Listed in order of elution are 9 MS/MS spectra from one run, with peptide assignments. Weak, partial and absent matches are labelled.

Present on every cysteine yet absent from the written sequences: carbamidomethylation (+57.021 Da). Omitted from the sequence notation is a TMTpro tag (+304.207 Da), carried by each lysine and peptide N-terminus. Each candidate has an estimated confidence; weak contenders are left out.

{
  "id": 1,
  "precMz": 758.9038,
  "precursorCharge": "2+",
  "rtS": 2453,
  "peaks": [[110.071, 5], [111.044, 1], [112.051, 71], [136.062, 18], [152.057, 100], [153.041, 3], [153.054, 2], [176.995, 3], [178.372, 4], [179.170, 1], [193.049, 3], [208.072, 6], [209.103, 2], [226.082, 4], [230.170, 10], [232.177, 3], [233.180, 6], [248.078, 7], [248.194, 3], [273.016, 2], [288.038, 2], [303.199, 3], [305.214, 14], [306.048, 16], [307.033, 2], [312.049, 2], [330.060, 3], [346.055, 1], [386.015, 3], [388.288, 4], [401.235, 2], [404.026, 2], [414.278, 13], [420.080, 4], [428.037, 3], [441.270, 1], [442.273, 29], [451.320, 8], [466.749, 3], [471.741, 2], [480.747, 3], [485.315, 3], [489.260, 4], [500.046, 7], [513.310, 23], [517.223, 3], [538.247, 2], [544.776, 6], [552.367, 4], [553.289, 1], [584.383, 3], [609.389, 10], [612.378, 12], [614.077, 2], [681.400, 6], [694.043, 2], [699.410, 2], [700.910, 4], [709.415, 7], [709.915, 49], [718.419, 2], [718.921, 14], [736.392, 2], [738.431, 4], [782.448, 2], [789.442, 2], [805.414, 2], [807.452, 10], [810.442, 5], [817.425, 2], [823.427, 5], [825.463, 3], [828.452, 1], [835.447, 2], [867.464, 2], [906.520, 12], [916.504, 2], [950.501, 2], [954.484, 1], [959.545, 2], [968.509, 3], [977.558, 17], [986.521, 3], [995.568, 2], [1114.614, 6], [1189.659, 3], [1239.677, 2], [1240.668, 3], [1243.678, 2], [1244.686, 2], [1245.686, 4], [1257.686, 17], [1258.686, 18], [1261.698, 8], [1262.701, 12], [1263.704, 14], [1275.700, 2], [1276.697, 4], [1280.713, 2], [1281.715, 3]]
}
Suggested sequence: HAVS(ph)EGTK (0.99)
Share of listed intensity explained: 32%
Marked peaks: 110.071 -> imm(H), 305.214 -> cleaved tag, 414.278 -> a1, 442.273 -> b1, 451.320 -> y1, 485.315 -> a2, 513.310 -> b2, 552.367 -> y2, 584.383 -> a3, 609.389 -> y3, 612.378 -> b3, 681.400 -> b4-H3PO4, 709.915 -> precursor-H3PO4^2+, 738.431 -> y4, 807.452 -> y5-H3PO4, 810.442 -> b5-H3PO4, 867.464 -> b6-H3PO4, 906.520 -> y6-H3PO4, 968.509 -> b7-H3PO4, 977.558 -> y7-H3PO4

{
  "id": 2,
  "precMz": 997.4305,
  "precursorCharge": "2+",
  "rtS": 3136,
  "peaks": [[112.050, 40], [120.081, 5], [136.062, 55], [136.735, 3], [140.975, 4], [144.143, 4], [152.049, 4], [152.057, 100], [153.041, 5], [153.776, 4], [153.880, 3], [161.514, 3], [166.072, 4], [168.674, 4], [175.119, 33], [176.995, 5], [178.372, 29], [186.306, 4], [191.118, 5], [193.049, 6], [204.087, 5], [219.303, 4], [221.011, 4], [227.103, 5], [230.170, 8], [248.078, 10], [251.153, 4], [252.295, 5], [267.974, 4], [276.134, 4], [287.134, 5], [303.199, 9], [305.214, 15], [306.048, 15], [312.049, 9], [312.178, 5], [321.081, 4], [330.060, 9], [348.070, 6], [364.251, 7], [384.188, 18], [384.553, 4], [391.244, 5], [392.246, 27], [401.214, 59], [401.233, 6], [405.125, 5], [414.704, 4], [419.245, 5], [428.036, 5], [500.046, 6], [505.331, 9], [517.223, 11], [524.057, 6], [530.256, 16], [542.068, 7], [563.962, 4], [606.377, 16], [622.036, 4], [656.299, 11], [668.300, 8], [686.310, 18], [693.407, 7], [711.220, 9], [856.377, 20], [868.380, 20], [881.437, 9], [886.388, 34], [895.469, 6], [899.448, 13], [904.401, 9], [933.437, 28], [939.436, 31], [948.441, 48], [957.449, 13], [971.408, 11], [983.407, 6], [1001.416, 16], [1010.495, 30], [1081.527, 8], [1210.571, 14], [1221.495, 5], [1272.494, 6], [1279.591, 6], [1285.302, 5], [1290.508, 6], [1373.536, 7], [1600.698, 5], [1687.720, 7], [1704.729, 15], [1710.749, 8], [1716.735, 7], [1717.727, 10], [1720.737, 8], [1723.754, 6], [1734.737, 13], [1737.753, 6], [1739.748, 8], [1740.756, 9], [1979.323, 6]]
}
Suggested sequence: SLTSSDDAES(ph)SEPER (0.50); else SLTSSDDAESS(ph)EPER (0.50)
Positional isomers that this scan does not fully resolve.
Taxon: Mus musculus
Marked peaks (top candidate): 175.119 -> y1, 287.134 -> y2-NH3, 305.214 -> cleaved tag, 364.251 -> a1, 384.188 -> y3-NH3, 392.246 -> b1, 401.214 -> y3, 405.125 -> int. SSDD, 505.331 -> b2, 530.256 -> y4, 606.377 -> b3, 686.310 -> y6-H3PO4, 693.407 -> b4, 886.388 -> y8-H3PO4, 895.469 -> b6, 948.441 -> precursor-H3PO4^2+, 1001.416 -> y9-H3PO4, 1010.495 -> b7, 1081.527 -> b8, 1210.571 -> b9, 1279.591 -> b10-H3PO4, 1290.508 -> y12-H3PO4

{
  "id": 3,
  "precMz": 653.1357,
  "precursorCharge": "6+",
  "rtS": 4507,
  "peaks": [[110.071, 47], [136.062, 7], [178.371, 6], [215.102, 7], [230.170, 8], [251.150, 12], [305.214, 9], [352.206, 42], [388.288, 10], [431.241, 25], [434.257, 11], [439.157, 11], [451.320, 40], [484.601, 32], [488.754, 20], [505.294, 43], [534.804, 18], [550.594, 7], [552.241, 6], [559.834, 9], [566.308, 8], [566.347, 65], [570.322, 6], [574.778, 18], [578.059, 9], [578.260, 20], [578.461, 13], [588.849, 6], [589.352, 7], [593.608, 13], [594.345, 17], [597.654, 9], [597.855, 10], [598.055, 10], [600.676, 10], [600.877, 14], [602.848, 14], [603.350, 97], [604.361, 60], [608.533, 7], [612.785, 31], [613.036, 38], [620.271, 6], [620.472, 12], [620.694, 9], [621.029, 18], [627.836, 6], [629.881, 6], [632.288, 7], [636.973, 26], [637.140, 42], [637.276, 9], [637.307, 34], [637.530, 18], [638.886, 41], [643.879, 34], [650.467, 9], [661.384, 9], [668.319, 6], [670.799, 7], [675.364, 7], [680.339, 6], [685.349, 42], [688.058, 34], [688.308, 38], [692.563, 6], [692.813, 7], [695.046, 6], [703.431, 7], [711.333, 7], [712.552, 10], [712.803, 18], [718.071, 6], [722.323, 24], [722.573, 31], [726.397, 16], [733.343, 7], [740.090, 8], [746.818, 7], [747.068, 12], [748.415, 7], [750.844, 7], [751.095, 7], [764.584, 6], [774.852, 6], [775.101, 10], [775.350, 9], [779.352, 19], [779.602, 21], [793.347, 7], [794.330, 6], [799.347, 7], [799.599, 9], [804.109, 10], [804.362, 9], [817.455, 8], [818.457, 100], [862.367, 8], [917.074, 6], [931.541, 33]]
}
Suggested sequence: EAVVDLHADDSRIS(ph)EDETERNGDDGTHDK (0.45); else EAVVDLHADDS(ph)RISEDETERNGDDGTHDK (0.40); else EAVVDLHADDSRISEDET(ph)ERNGDDGTHDK (0.15)
Positional isomers that this scan does not fully resolve.
Taxon: Mus musculus
Marked peaks (top candidate): 110.071 -> imm(H), 305.214 -> cleaved tag, 352.206 -> y3^2+, 431.241 -> y5^2+, 434.257 -> b1, 439.157 -> int. HADD, 451.320 -> y1, 488.754 -> y6^2+, 505.294 -> b2, 534.804 -> b7^2+, 566.347 -> y2, 570.322 -> b8^2+, 574.778 -> y8^2+, 604.361 -> b3, 627.836 -> b9^2+, 685.349 -> b10^2+, 703.431 -> b4, 818.457 -> b5, 931.541 -> b6

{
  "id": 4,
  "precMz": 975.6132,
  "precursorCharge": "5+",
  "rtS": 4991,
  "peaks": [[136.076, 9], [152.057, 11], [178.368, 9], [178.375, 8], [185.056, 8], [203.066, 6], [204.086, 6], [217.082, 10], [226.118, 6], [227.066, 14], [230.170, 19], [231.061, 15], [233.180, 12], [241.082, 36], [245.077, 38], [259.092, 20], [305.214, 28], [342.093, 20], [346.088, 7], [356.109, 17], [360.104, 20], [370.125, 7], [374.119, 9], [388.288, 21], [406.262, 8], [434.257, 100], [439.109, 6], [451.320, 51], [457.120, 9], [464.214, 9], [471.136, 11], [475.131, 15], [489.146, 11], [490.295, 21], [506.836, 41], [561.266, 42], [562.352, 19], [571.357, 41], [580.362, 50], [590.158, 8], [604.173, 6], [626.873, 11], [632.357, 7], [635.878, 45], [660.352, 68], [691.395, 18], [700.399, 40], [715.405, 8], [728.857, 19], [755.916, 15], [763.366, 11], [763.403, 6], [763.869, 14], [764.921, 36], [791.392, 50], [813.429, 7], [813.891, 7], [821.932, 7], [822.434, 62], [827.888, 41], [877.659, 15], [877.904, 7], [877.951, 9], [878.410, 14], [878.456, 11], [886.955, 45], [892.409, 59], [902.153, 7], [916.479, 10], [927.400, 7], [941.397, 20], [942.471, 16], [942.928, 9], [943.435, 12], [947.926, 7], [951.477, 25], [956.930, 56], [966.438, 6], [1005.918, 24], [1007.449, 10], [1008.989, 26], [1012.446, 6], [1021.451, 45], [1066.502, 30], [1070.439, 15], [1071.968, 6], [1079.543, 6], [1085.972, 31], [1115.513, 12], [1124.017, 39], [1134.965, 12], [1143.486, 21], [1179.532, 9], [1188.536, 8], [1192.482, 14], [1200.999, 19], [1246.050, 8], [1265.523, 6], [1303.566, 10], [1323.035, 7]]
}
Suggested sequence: EPEMPGPREES(ph)EEEEEDDEDDDEEDEEEEKEK (0.99)
Share of listed intensity explained: 81%
Taxon: Mus musculus
Marked peaks: 203.066 -> int. DD-CO, 217.082 -> int. ED-CO, 227.066 -> int. ED-H2O, 231.061 -> int. DD, 241.082 -> int. EE-H2O, 245.077 -> int. ED, 259.092 -> int. EE, 305.214 -> cleaved tag, 342.093 -> int. EDD-H2O, 346.088 -> int. DDD, 356.109 -> int. EED-H2O, 360.104 -> int. EDD, 374.119 -> int. EED, 406.262 -> a1, 434.257 -> b1, 451.320 -> y1, 475.131 -> int. DDED, 489.146 -> int. EEDD, 506.836 -> y3^2+, 562.352 -> y2-H2O, 571.357 -> y4^2+, 580.362 -> y2, 626.873 -> y5-H2O^2+, 632.357 -> a3, 635.878 -> y5^2+, 660.352 -> b3, 691.395 -> y6-H2O^2+, 700.399 -> y6^2+, 728.857 -> b10^2+, 755.916 -> y7-H2O^2+, 763.366 -> b11-H3PO4^2+, 763.403 -> a4, 763.869 -> b11-H3PO4^2+ 13C, 764.921 -> y7^2+, 791.392 -> b4, 813.429 -> y8-H2O^2+, 822.434 -> y8^2+, 827.888 -> b12-H3PO4^2+, 877.951 -> y9-H2O^2+, 878.456 -> y9-H2O^2+ 13C, 886.955 -> y9^2+, 892.409 -> b13-H3PO4^2+, 941.397 -> b13^2+, 942.471 -> y10-H2O^2+, 951.477 -> y10^2+, 956.930 -> b14-H3PO4^2+, 1005.918 -> b14^2+, 1008.989 -> y11^2+, 1021.451 -> b15-H3PO4^2+, 1066.502 -> y12^2+, 1070.439 -> b15^2+, 1085.972 -> b16-H3PO4^2+, 1115.513 -> y13-NH3^2+, 1124.017 -> y13^2+, 1134.965 -> b16^2+, 1143.486 -> b17-H3PO4^2+, 1179.532 -> y14-H2O^2+, 1188.536 -> y14^2+, 1192.482 -> b17^2+, 1200.999 -> b18-H3PO4^2+, 1246.050 -> y15^2+, 1265.523 -> b19-H3PO4^2+, 1303.566 -> y16^2+, 1323.035 -> b20-H3PO4^2+

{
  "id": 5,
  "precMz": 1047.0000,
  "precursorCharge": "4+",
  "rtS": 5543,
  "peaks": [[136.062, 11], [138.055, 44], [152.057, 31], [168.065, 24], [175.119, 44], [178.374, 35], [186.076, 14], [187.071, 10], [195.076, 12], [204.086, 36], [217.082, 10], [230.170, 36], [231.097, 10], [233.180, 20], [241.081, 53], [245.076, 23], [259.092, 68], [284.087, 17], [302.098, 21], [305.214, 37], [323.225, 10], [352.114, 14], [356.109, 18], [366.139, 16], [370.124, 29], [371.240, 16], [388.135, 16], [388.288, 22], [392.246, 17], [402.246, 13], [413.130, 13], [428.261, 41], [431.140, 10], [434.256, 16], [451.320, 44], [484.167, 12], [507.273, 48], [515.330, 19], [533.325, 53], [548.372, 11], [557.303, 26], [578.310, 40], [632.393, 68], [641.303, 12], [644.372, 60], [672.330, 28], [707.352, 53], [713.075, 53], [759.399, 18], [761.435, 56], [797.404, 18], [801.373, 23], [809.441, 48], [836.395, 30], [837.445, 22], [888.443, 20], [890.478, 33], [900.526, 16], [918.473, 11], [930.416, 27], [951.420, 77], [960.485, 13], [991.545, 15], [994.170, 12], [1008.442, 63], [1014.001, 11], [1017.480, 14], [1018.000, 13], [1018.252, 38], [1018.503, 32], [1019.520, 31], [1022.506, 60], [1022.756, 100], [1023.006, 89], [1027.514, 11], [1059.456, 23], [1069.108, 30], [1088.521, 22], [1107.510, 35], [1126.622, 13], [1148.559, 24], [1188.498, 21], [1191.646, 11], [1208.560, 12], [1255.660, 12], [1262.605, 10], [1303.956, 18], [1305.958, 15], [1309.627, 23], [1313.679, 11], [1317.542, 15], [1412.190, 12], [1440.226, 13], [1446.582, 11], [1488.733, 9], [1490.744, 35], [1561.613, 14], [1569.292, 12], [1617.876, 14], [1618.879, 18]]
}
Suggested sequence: SDAEEDGVTGS(ph)QDEEDSKPKAEEDEILNR (0.98)
Share of listed intensity explained: 45%
Taxon: Mus musculus
Marked peaks: 175.119 -> y1, 284.087 -> int. EDG-H2O, 302.098 -> int. EDG, 305.214 -> cleaved tag, 392.246 -> b1, 402.246 -> y3, 431.140 -> int. EEDG, 507.273 -> b2, 515.330 -> y4, 578.310 -> b3, 644.372 -> y5, 707.352 -> b4, 713.075 -> y13^3+, 759.399 -> y6, 809.441 -> y11^2+, 836.395 -> b5, 837.445 -> y16^3+, 888.443 -> y7, 918.473 -> y18^3+, 951.420 -> b6, 1008.442 -> b7, 1017.480 -> y8, 1022.506 -> precursor-H3PO4^4+, 1022.756 -> precursor-H3PO4^4+ 13C, 1023.006 -> precursor-H3PO4^4+ 13C2, 1069.108 -> y13^2+, 1088.521 -> y9, 1107.510 -> b8, 1126.622 -> y14^2+, 1208.560 -> b9, 1255.660 -> y16^2+, 1440.226 -> y20-H3PO4^2+, 1490.744 -> y21-H3PO4^2+, 1617.876 -> y11, 1618.879 -> y11 13C

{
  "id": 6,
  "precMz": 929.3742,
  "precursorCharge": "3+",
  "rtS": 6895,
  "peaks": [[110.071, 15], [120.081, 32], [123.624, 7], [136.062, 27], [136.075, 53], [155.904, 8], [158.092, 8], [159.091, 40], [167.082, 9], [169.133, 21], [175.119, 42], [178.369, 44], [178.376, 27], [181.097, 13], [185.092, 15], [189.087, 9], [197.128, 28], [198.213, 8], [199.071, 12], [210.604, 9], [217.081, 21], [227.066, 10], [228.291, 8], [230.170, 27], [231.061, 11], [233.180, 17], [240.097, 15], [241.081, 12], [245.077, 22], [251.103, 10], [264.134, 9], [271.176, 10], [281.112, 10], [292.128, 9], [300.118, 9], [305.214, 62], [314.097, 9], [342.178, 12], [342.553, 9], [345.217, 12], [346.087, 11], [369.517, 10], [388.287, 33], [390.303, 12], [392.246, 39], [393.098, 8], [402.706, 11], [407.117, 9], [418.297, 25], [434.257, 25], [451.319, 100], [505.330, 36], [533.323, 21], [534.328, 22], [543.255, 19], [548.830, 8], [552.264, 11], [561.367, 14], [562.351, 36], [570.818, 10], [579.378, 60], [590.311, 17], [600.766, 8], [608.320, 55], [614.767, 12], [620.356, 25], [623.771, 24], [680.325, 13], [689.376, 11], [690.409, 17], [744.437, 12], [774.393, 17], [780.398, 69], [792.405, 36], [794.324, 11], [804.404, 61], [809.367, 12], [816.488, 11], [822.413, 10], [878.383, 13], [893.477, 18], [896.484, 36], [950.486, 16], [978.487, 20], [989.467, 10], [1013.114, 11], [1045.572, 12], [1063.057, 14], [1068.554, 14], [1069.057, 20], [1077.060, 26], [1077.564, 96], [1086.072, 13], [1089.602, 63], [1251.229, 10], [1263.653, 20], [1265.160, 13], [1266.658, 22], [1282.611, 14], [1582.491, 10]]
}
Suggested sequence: SLDS(ph)DES(ph)EDEDDDYQQK (0.55); else SLDS(ph)DESEDEDDDY(ph)QQK (0.30); else SLDSDES(ph)EDEDDDY(ph)QQK (0.05)
Positional isomers that this scan does not fully resolve.
Taxon: Mus musculus
Marked peaks (top candidate): 136.075 -> imm(Y), 305.214 -> cleaved tag, 346.087 -> int. DDD, 392.246 -> b1, 451.319 -> y1, 505.330 -> b2, 561.367 -> y2-H2O, 562.351 -> y2-NH3, 579.378 -> y2, 620.356 -> b3, 689.376 -> b4-H3PO4, 690.409 -> y3-NH3, 804.404 -> b5-H3PO4

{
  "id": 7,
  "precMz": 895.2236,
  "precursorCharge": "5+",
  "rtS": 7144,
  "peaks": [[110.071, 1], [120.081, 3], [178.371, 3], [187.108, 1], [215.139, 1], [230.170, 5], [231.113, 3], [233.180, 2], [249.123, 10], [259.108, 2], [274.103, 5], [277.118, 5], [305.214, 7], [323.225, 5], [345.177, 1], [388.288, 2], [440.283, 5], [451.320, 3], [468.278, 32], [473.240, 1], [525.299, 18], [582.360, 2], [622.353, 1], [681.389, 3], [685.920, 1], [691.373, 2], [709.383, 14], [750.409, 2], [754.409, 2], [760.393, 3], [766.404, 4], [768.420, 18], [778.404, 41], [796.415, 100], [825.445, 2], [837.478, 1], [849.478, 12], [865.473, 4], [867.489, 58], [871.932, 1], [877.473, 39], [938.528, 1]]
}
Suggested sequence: EFIT(ph)GDVEPTDAESAWHSENEEEDKLAGDMK (0.20); else EFITGDVEPTDAES(ph)AWHSENEEEDKLAGDMK (0.15); else EFITGDVEPTDAESAWHS(ph)ENEEEDKLAGDMK (0.15); else EFITGDVEPT(ph)DAESAWHSENEEEDKLAGDMK (0.05)
Positional isomers that this scan does not fully resolve.
Marked peaks (top candidate): 110.071 -> imm(H), 120.081 -> imm(F), 305.214 -> cleaved tag, 451.320 -> y1, 582.360 -> y2, 685.920 -> y7^2+, 754.409 -> y4, 825.445 -> y5, 938.528 -> y6

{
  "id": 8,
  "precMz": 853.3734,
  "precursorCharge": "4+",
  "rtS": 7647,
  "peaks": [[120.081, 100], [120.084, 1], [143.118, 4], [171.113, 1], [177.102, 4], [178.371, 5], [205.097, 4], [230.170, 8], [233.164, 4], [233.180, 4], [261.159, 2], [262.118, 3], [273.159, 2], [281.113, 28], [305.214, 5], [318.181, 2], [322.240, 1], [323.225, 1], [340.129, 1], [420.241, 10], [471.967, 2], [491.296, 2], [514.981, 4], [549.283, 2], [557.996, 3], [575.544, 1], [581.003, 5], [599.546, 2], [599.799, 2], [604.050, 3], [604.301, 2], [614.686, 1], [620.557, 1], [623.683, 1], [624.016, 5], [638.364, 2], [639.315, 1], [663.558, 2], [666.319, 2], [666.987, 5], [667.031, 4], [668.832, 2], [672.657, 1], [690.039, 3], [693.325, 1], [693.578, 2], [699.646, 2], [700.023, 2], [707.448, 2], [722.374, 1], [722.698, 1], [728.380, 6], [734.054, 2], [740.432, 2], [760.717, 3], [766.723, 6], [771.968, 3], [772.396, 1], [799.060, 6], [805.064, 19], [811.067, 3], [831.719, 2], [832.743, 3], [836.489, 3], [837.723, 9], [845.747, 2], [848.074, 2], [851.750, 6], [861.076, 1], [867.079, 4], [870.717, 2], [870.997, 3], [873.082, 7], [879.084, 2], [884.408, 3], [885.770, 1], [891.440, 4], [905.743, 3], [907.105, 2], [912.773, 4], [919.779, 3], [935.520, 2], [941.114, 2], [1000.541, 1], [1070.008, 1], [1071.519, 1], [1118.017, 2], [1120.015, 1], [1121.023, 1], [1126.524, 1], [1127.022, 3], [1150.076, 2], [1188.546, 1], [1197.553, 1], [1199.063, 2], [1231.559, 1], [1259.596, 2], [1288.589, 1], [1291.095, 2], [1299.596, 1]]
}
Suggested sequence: DEKKEES(ph)EES(ph)DDDM(ox)GFGLFD (0.90)
Share of listed intensity explained: 47%
Marked peaks: 120.081 -> imm(F), 143.118 -> int. GL-CO, 171.113 -> int. GL, 177.102 -> int. GF-CO, 205.097 -> int. GF, 233.164 -> int. LF-CO, 261.159 -> int. LF, 262.118 -> int. GFG, 281.113 -> y2, 305.214 -> cleaved tag, 318.181 -> int. FGL, 420.241 -> b1, 471.967 -> b4^3+, 491.296 -> b3^2+, 514.981 -> b5^3+, 549.283 -> b2, 557.996 -> b6^3+, 707.448 -> b4^2+, 771.968 -> b5^2+, 836.489 -> b6^2+, 870.997 -> b7-H3PO4^2+, 935.520 -> b8-H3PO4^2+

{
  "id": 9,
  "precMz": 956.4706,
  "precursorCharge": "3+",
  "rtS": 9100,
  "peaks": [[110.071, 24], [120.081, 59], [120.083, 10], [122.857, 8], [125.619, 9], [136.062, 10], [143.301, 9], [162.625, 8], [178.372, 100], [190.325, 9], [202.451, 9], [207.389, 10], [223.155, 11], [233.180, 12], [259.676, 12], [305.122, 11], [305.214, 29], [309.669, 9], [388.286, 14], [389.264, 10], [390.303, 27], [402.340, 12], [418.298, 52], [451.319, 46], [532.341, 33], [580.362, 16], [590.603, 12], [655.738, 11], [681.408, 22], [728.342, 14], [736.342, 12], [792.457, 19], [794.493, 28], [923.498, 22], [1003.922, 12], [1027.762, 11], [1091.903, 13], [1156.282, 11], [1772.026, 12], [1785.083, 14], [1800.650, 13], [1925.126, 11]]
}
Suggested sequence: INPYMSS(ph)PCHIEM(ox)ILTEK (0.70); else INPYMS(ph)SPCHIEM(ox)ILTEK (0.20)
Positional isomers that this scan does not fully resolve.
Marked peaks (top candidate): 110.071 -> imm(H), 305.214 -> cleaved tag, 390.303 -> a1, 418.298 -> b1, 451.319 -> y1, 532.341 -> b2, 580.362 -> y2, 681.408 -> y3, 792.457 -> b4, 794.493 -> y4, 923.498 -> b5

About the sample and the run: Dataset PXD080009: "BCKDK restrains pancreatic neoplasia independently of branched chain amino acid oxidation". Taxonomy: Mus musculus. Mouse pancreas tissue from a KRAS G12D PanIN model was analysed to study the role of BCKDK and BCKDH complex loss in pancreatic neoplasia. Phosphopeptides were enriched and quantified with TMT 16-plex labelling. Pancreas ground under liquid nitrogen, lysed with SDC, S-trap tryptic digestion, TMTpro 16-plex labelling, Fe-NTA phosphopeptide enrichment, nanoLC Orbitrap Fusion Lumos with FAIMS, DDA hrMS2. Recorded for this sample: material: pancreas tissue; extract: phosphopeptide enrichment (Fe-NTA). Protein cleavage by trypsin. The instrument was Orbitrap Fusion Lumos, and the fragmentation method was HCD.